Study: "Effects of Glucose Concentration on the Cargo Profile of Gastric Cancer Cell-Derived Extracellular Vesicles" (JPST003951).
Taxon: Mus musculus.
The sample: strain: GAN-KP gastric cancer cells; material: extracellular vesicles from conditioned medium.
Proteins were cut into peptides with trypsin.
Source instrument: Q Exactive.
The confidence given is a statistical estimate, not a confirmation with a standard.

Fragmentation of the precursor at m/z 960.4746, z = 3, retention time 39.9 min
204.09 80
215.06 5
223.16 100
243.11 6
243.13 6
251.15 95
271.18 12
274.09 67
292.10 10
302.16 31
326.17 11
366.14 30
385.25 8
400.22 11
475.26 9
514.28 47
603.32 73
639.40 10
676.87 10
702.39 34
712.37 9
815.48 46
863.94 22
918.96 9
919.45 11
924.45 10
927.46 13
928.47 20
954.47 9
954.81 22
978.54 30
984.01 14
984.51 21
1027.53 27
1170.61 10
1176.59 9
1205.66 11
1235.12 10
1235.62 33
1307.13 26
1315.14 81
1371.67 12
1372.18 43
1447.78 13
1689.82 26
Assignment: HLC[Carbamidomethyl]TNTWIQSTNAPIDVEEERPIR
P(correct): 99%
Modifications: carbamidomethylation on C3
Molecular formula: C123H195N37O41S
Monoisotopic mass: 2878.4032 Da
Mass error: -0.4 ppm
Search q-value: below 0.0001
Protein: Inositol 1,4,5-trisphosphate-gated calcium channel ITPR3 (Itpr3, P70227)
Taxon: Mus musculus
Precursor neutral mass: 2878.402 Da
Residues the ladder does not order: T4-W7, Q9-N12, P14-D16, P22-R24
Labelled peaks: a2 223.16; b2 251.15; y4(2+) 271.18; int(PID) 326.17; y3 385.25; y6(2+) 400.22; y8(2+) 514.28; y11(2+) 676.87; y12(2+) 712.37; y16-NH3(2+) 918.96; y16(2+) 927.46; y7 928.47; p-H2O(3+) 954.47; p-NH3(3+) 954.81; y17(2+) 984.01; y17(2+) iso1 984.51; y21(2+) 1235.12; y22(2+) 1315.14; y23(2+) 1371.67